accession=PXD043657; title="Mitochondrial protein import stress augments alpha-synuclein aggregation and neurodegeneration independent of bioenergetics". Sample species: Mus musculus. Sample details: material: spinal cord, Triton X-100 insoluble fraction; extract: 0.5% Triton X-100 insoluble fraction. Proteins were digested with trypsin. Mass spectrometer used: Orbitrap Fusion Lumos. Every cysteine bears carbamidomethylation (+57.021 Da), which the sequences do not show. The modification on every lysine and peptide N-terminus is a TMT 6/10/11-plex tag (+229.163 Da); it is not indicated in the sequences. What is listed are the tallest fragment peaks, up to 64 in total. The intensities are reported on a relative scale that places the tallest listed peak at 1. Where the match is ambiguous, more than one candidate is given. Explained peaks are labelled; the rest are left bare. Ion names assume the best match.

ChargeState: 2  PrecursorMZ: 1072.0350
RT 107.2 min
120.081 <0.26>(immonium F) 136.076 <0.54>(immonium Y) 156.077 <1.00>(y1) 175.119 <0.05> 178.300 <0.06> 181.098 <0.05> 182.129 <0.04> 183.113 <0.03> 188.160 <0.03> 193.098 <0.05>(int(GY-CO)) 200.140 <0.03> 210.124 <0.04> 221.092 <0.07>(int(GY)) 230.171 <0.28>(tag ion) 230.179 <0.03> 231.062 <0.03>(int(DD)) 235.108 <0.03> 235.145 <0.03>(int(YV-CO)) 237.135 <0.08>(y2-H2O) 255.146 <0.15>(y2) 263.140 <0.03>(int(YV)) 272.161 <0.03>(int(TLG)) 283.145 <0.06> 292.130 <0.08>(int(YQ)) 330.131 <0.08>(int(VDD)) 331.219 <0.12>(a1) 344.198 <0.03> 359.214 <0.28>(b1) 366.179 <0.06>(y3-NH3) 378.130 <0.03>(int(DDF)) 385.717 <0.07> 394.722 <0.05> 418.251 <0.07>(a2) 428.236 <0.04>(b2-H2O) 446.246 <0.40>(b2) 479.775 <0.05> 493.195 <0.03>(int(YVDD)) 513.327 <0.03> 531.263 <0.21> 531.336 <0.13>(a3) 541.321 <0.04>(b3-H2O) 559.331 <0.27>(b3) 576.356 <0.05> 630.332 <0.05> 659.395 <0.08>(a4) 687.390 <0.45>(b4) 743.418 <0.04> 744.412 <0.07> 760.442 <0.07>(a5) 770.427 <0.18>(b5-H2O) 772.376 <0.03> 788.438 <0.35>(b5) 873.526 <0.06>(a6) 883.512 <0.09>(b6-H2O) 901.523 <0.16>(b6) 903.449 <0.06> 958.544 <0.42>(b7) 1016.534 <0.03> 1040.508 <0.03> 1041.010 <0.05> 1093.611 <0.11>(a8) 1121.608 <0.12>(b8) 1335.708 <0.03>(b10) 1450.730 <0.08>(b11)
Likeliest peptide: ESIQTLGYVDDFYQVH
Match confidence: confident
Elemental formula: C95[13C]4H144N21[15N]O31
Calculated mass: 2142.0472 Da
Precursor mass error: +3.8 ppm
Share of listed intensity explained: 83%
Protein match: Sushi domain-containing protein 2 (Susd2, Q9DBX3)
Position in protein: 96-111